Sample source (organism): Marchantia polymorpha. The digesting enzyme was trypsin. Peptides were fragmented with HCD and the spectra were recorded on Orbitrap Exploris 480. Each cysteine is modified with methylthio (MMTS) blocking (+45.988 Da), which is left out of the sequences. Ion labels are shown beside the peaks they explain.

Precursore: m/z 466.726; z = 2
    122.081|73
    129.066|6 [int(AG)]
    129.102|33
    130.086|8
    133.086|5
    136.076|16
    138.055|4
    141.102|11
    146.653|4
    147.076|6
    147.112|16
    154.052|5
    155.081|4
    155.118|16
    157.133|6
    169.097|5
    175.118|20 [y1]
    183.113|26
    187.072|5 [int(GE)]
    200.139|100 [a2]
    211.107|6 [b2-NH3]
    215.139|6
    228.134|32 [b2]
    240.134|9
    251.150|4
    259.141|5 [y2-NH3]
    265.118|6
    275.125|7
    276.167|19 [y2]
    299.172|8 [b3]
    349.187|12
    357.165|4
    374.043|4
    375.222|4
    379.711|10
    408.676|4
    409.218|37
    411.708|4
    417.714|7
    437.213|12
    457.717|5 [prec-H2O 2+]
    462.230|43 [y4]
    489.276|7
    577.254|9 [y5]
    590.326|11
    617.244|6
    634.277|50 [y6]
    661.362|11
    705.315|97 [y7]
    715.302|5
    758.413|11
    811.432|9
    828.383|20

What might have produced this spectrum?
NLAGDGETR [very strong]

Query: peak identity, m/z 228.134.
That's b2 at m/z 228.134, in other words the first 2 residues (NL), charge 1+.

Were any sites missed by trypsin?
No missed cleavages.

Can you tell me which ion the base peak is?
The ion a2 gives the peak at m/z 200.139; it corresponds to the first 2 residues (NL), charge 1+, minus CO.

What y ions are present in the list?
y1, y2, y4, y5, y6 and y7.